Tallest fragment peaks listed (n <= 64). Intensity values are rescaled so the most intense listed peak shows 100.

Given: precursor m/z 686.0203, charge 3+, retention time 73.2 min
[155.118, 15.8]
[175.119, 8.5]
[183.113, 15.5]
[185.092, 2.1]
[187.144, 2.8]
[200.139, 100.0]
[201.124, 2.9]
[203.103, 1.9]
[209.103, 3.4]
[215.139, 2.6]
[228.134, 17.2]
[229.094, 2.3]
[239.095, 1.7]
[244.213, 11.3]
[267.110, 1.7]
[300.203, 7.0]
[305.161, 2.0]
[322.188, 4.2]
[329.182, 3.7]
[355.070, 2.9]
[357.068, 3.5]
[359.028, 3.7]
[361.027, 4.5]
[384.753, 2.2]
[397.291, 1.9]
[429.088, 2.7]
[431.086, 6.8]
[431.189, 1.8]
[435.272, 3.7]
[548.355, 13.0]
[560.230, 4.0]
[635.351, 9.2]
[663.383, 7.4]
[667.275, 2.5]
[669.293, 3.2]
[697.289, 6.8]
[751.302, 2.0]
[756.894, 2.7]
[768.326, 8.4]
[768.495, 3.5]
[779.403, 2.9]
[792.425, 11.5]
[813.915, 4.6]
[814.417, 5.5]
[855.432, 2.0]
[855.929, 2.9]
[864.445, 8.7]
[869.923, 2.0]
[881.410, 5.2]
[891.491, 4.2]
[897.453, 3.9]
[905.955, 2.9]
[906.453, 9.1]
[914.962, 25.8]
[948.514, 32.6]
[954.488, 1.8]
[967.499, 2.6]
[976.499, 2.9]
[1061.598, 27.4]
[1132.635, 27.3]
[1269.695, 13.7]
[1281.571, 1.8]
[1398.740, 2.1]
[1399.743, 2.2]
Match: NITTNNEHALGVEDLLFR
Confidence: firm
Lower-ranked matches: nothing close
Formula: C89H142N26O30 | Precursor error: +0.3 ppm | Backbone bonds with an ion: 16 of 17 | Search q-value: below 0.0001 | From protein: UBA domain-containing protein (EHI_005860, C4M2M1) | Residues: 191-208
Ions assigned: y_1 175.12 | y_2 322.19 | y_3 435.27 | y_4 548.36 | y_5 663.38 | y_6 792.43 | y_7 891.49 | y_8 948.51 | y_9 1061.60 | y_10 1132.64 | y_11 1269.70 | y_11(2+) 635.35 | y_12 1398.74 | y_13(2+) 756.89 | y_14(2+) 813.92 | y_15(2+) 864.45 | y_16(2+) 914.96 | b_2 228.13 | b_3 329.18 | y_2-17 305.16 | y_15-18(2+) 855.43 | y_15-17(2+) 855.93 | y_16-18(2+) 905.96 | y_16-17(2+) 906.45 | a_2 200.14 | int(TT-18) 185.09 | int(IT-28) 187.14 | int(TT) 203.10 | int(HA) 209.10 | int(IT) 215.14 | int(NN) 229.09 | int(EH) 267.11 | int(TTNN) 431.19 | y_14(2+) isotope 814.42 | y_12 isotope 1399.74

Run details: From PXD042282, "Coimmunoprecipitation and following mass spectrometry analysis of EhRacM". Material from Entamoeba histolytica HM-1:IMSS was analysed. Recorded for this sample: strain: HM-1:IMSS; material: trophozoites; genotype: HA-EhRacM overexpression; treatment: DSP crosslinking; medium: BIS medium; extract: anti-HA co-immunoprecipitation eluate. Proteolysis: trypsin. The instrument was Orbitrap Fusion Lumos.